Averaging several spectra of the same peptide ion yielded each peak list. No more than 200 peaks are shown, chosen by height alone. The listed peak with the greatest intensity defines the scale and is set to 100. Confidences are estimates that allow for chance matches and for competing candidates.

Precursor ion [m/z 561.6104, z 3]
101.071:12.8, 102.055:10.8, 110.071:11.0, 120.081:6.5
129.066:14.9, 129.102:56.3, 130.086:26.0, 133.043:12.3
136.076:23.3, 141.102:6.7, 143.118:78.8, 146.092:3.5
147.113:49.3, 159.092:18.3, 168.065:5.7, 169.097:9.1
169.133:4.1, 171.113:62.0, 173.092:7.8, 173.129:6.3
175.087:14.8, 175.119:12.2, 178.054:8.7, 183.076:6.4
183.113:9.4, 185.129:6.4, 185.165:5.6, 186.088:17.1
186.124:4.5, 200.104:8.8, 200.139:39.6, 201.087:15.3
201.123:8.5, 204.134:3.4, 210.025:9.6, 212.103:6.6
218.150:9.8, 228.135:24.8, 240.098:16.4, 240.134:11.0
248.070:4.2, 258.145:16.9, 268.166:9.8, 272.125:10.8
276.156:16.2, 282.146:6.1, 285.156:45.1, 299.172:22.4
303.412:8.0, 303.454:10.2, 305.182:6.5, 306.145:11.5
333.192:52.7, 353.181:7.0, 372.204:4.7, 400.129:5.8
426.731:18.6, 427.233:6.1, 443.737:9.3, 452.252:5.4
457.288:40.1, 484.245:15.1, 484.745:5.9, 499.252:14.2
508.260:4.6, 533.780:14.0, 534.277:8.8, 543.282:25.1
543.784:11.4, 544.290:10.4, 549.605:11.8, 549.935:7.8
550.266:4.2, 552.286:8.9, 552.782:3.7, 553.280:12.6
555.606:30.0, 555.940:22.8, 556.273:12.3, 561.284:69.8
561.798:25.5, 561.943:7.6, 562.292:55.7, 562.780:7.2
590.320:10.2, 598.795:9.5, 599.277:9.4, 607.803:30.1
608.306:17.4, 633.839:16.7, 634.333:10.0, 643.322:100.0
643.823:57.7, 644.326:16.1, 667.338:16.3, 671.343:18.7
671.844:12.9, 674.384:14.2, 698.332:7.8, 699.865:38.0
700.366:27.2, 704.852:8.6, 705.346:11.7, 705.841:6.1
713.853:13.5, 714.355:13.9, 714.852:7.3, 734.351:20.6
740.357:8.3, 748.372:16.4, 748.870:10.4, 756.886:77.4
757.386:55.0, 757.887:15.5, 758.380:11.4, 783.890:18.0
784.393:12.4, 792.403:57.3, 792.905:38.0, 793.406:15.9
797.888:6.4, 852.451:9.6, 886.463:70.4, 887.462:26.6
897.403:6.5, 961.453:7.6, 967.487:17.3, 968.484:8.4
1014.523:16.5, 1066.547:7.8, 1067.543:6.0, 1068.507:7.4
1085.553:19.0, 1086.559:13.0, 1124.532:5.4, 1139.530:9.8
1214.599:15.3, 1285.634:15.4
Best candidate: QQC(+57.02)SLVDGKNTFSAK
Assignment confidence: 99%
Calculated mass: 1681.8094 Da
Intensity explained: 24%
Protein's organism: Escherichia coli
Labelled peaks: [(129.102, "y1-H2O+"), (147.113, "y1+"), (200.139, "y2-H2O+"), (555.606, "prec-H2O+++"), (130.086, "y1-NH3+"), (555.940, "prec-H2O+++ isotope"), (426.731, "y8++"), (967.487, "y9+"), (633.839, "y12++"), (240.098, "b2-NH3+"), (667.338, "y6+"), (484.245, "y9++"), (533.780, "y10++"), (714.355, "y13++ isotope"), (713.853, "y13++"), (101.071, "a1+"), (133.043, "immonium C(cam)"), (556.273, "prec-H2O+++ 2nd isotope"), (705.346, "y13-NH3++"), (306.145, "internal FSA"), (272.125, "internal VDG"), (590.320, "y11++"), (634.333, "y12++ isotope"), (218.150, "y2+"), (852.451, "y8+"), (534.277, "y10++ isotope"), (704.852, "y13-H2O++"), (201.123, "y2-NH3+"), (968.484, "y9+ isotope"), (1066.547, "y10+"), (698.332, "b6-H2O+"), (714.852, "y13++ 2nd isotope"), (120.081, "immonium F"), (305.182, "y3+"), (427.233, "y8++ isotope"), (705.841, "y13-NH3++ isotope"), (1067.543, "y10+ isotope"), (484.745, "y9++ isotope"), (400.129, "b3-NH3+"), (452.252, "y4+")]

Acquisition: Taxon: Escherichia coli. Tandem mass spectra were obtained by HCD.